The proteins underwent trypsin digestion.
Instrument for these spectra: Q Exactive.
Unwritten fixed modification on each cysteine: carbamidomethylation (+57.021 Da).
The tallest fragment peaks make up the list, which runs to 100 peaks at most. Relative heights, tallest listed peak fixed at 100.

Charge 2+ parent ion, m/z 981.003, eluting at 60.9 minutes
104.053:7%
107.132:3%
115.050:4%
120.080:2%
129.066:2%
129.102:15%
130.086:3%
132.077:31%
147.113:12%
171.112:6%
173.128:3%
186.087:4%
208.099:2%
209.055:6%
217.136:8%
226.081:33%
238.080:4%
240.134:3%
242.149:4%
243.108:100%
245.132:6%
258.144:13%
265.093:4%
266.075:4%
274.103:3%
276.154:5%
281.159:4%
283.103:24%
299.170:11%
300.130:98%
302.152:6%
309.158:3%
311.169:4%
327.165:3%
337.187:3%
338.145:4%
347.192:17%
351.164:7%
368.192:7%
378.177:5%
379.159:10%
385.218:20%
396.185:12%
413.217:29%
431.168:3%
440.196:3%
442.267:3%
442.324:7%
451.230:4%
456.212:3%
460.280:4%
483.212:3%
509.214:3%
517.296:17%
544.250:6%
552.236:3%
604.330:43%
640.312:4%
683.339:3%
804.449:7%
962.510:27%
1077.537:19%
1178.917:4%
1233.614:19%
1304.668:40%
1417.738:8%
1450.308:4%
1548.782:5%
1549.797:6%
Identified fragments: y1 +K (147.113); y2 +E (276.154); y3 +A (347.192); y4 +I (460.280); y5 +G (517.296); y6 +S (604.330); y8 +SI (804.449); y10 +GT (962.510); y11 +D (1077.537); y13 +GV (1233.614); y14 +A (1304.668); y15 +I (1417.738); y16 +M (1548.782); b2 +NQ (243.108); b3 +G (300.130); b4 +I (413.217); b5 +M (544.250); y1-H2O (129.102); y1-NH3 (130.086); y2-H2O (258.144); y4-H2O (442.267); b2-NH3 (226.081); b3-NH3 (283.103); b4-NH3 (396.185); b6-NH3 (640.312); a4 (385.218); internal AG (129.066); internal GI (171.112); internal QG (186.087); internal IM-CO (217.136); internal IAG (242.149); internal IM (245.132); internal DGT (274.103); internal QGI (299.170); internal GIM (302.152); immonium M (104.053); y16 13C (1549.797)
Potential peptides:
1. NQGIMIAGVDGTSISGIAEK - almost certain, 99%
PTMs: none
Elemental formula: C82H141N23O30S
Calculated mass: 1959.9935 Da
Intensity explained: 80%
Cleavages seen: 15 of 19
From protein: Methyl-accepting chemotaxis protein (HMPREF9195_00846, A0AA87NRC0)
Position in protein: 184-203
Stretches of unproven order: N1-Q2, G8-V9, G11-T12, S13-I14